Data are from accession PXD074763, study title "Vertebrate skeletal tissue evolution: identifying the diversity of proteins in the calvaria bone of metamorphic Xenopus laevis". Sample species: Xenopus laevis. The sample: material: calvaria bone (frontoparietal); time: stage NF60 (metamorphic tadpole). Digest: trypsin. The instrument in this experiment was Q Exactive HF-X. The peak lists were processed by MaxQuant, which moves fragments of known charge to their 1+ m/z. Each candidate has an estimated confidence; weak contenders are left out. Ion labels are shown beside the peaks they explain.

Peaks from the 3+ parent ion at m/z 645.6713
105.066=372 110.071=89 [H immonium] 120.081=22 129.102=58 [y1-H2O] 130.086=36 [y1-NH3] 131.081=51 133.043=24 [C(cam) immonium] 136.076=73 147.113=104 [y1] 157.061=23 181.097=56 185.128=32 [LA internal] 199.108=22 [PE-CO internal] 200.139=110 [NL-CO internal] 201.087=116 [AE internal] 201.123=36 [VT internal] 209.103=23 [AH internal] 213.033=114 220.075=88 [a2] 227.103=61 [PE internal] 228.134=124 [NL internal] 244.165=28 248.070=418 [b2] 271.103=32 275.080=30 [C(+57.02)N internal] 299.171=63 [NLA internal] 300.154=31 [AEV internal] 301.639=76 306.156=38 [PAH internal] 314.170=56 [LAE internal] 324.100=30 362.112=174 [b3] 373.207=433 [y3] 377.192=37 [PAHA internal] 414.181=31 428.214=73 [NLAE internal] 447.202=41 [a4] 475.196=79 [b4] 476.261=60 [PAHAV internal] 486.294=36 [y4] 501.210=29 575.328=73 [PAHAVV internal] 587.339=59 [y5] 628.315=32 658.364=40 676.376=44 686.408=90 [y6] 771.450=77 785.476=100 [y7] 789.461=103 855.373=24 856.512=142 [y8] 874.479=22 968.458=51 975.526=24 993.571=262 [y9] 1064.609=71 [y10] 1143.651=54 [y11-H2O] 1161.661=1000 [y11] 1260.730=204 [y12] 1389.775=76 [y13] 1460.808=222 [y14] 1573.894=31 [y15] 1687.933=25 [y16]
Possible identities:
- SC(+57.02)NLAEVPAHAVVTLPEK (0.99)
Calculated mass: 1933.9931 Da | Matched intensity: 78% | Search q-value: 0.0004 | Measured neutral mass: 1933.992 Da | Order not shown by the fragments: S1-C2, P16-E17